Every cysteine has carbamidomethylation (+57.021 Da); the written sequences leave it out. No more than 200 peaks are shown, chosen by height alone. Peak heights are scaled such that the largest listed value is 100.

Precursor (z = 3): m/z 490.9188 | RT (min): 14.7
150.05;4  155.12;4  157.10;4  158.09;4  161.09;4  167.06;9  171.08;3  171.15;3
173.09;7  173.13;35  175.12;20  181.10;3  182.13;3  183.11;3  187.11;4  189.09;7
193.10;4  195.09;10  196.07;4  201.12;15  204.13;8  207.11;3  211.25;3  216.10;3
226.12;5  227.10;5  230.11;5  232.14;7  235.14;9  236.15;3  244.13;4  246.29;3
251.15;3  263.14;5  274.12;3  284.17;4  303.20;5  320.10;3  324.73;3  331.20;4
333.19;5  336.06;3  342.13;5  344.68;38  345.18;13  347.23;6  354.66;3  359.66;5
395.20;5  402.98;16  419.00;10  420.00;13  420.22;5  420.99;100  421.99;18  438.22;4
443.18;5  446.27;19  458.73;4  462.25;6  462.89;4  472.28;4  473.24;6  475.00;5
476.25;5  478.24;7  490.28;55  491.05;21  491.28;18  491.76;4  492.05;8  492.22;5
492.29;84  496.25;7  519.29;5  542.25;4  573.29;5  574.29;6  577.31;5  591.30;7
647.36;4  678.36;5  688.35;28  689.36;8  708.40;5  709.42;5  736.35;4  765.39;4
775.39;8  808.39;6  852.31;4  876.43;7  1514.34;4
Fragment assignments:
mz,ion
347.23,y3 +TVK
462.25,y4 +D
591.30,y5 +E
688.35,y6 +P
344.68,y6²⁺
775.39,y7 +S
876.43,y8 +T
201.12,b2 +TV
395.20,b4 +GH
496.25,b5 +T
573.29,y5-H2O
183.11,b2-H2O
478.24,b5-H2O
577.31,b6-H2O
678.36,b7-H2O
765.39,b8-H2O
173.13,a2
342.13,internal PED
443.18,internal PEDT
345.18,y6²⁺ 13C
689.36,y6 13C
Candidate: TVGHTVTSPEDTVK [99%]
Modified residues: none | Elemental formula: C62H103N17O24 | Calculated mass: 1469.7362 Da | Precursor error: -1.1 ppm | Bonds covered: 9 of 13 | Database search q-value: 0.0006 | Source protein: Phosphomannomutase (PMM, Q1W375) | Measured neutral mass: 1469.735 Da | Order not fixed by the main ion series: T1-V2, G3-H4, T12-K14

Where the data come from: Species of origin: Nicotiana benthamiana. Sample details: material: leaf; treatment: biotin labelling; time: 2 h; extract: streptavidin enrichment of biotinylated proteins. Proteins were digested with trypsin. Spectra were recorded on Q Exactive using HCD fragmentation.